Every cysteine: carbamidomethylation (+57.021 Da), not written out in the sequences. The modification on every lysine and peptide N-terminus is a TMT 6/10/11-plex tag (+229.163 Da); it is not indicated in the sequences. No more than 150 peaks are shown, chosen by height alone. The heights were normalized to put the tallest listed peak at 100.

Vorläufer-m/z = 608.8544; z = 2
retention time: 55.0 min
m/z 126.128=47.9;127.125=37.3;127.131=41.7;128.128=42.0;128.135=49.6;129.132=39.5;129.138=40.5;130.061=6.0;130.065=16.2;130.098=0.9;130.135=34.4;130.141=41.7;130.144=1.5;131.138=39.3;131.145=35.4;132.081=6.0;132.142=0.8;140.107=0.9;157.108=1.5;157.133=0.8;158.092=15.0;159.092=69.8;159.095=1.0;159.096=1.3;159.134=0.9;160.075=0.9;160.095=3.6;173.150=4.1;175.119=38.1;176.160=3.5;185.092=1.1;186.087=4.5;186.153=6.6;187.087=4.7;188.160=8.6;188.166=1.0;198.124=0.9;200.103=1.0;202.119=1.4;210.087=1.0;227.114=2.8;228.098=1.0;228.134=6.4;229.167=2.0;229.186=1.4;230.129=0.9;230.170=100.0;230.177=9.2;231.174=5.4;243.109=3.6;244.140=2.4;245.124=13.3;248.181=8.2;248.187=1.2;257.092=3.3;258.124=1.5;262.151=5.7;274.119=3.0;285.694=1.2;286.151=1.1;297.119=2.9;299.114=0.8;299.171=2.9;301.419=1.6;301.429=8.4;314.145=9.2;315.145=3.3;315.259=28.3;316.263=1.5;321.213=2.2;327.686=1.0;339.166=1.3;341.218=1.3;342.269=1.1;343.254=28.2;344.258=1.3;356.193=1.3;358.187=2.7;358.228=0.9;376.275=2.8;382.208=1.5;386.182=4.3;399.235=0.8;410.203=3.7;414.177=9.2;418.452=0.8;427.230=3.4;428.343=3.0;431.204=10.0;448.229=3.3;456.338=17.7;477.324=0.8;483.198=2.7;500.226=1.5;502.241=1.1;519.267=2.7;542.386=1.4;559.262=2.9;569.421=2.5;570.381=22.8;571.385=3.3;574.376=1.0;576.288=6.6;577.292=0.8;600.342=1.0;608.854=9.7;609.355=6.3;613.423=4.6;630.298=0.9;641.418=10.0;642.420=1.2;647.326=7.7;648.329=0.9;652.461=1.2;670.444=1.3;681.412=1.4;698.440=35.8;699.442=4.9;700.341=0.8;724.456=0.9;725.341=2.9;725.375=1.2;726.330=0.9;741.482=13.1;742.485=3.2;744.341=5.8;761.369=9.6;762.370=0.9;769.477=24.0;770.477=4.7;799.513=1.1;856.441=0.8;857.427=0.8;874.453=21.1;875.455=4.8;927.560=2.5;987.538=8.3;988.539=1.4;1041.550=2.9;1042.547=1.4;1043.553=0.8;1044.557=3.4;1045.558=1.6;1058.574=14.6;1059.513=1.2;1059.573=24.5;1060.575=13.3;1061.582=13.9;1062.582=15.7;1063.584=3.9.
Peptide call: ILNAGAWSR (firm)
Mods: only the fixed ones
Elemental formula: C52[13C]4H90N15[15N]O14
Matched intensity: 79%
Backbone bonds with an ion: 8 of 8
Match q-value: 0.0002
Source protein: Cullin-5 (Cul5, Q9D5V5)
Residues: 530-538
Taxon: Mus musculus
Neutral mass: 1215.694 Da
Stretches of unproven order: none
Fragment matches: 126.128 is reporter; 127.125 is reporter; 127.131 is reporter; 128.128 is reporter; 128.135 is reporter; 129.132 is reporter; 129.138 is reporter; 130.135 is reporter; 130.141 is reporter; 130.144 is reporter; 131.138 is reporter; 131.145 is reporter; 132.142 is reporter 13C; 157.108 is y1-H2O; 158.092 is y1-NH3; 159.092 is Imm-W; 159.095 is y1-NH3 13C; 159.096 is y1-NH3 13C; 175.119 is y1; 186.087 is NA internal; 200.103 is AGA internal; 228.134 is LN internal; 230.129 is AW-CO internal; 230.170 is whole tag; 231.174 is whole tag 13C; 243.109 is NAG internal; 244.140 is y2-H2O; 245.124 is y2-NH3; 258.124 is AW internal; 262.151 is y2; 274.119 is WS internal; 299.171 is LNA internal; 314.145 is NAGA internal; 315.145 is GAW internal; 315.259 is a1; 316.263 is a1 13C; 343.254 is b1; 344.258 is b1 13C; 356.193 is LNAG internal; 386.182 is AGAW internal; 428.343 is a2; 431.204 is y3-NH3; 448.229 is y3; 456.338 is b2; 502.241 is y4-NH3; 519.267 is y4; 542.386 is a3; 559.262 is y5-NH3; 570.381 is b3; 571.385 is b3 13C; 576.288 is y5; 577.292 is y5 13C; 600.342 is p-NH3++; 608.854 is p++; 609.355 is p++ 13C; 613.423 is a4; 630.298 is y6-NH3; 641.418 is b4; 642.420 is b4 13C; 647.326 is y6; 648.329 is y6 13C; 670.444 is a5; 681.412 is b5-NH3; 698.440 is b5; 699.442 is b5 13C; 741.482 is a6; 742.485 is a6 13C; 744.341 is y7-NH3; 761.369 is y7; 762.370 is y7 13C; 769.477 is b6; 770.477 is b6 13C; 856.441 is y8-H2O; 857.427 is y8-NH3; 874.453 is y8; 875.455 is y8 13C

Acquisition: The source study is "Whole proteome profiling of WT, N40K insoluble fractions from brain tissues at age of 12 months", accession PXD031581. Sample organism: Mus musculus. Sample conditions: run type: fraction series; material: hippocampus; time: 12 months of age; extract: RIPA-insoluble fraction (8 M urea, 2% SDS); tmt mix: wild type and N40K transgenic; fraction: 30. Digested with trypsin. Mass spectrometer: Q Exactive HF. Fragmentation method: HCD.